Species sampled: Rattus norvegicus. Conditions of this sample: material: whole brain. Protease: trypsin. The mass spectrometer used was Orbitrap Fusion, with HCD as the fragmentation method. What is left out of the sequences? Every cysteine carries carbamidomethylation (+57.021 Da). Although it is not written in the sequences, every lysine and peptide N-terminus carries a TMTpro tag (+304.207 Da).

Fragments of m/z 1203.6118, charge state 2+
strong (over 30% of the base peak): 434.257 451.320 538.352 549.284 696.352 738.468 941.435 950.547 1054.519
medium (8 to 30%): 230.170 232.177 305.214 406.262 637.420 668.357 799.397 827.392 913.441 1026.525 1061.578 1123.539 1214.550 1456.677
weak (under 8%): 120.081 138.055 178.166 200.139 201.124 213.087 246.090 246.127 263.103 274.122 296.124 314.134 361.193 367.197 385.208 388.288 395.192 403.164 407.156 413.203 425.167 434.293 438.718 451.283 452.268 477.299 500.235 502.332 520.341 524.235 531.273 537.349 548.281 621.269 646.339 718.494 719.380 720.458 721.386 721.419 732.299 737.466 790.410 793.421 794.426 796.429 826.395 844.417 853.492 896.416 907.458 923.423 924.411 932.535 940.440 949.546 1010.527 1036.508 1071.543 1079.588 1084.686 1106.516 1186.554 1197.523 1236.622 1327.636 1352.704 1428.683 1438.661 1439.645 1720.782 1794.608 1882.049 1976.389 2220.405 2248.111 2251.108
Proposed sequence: EDFMNICIEPDTVSK (high, 99%)
PTMs: only the fixed ones; Chemical formula: C92[13C]14H170N20[15N]4O34S2; Mass error: -0.6 ppm; Share of listed intensity explained: 83%; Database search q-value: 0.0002; Protein's organism: Rattus norvegicus; Measured neutral mass: 2405.209 Da
Ions assigned: F immonium at 120.081, internal TV at 201.124, internal PD at 213.087, internal MN at 246.090, internal IC-CO at 246.127, internal DF at 263.103, internal IC at 274.122, internal PDT-H2O at 296.124, tag ion at 305.214, internal PDT at 314.134, internal CIE at 403.164, a1 at 406.262, internal PDTV at 413.203, b1 at 434.257, y1-NH3 at 434.293, y1 at 451.320, internal PDTVS at 500.235, y2-H2O at 520.341, b2-H2O at 531.273, y2 at 538.352, b2 at 549.284, y3 at 637.420, a3 at 668.357, b3 at 696.352, y4-H2O at 720.458, y4 at 738.468, a4 at 799.397, b4 at 827.392, y5 at 853.492, a5 at 913.441, b5-H2O at 923.423, b5-NH3 at 924.411, y6-H2O at 932.535, b5 at 941.435, y6 at 950.547, a6 at 1026.525, b6-H2O at 1036.508, b6 at 1054.519, y7-H2O at 1061.578, y7 at 1079.588, a7 at 1186.554, b7-NH3 at 1197.523, b7 at 1214.550, b8 at 1327.636, y9 at 1352.704, a9 at 1428.683, b9-H2O at 1438.661, b9-NH3 at 1439.645, b9 at 1456.677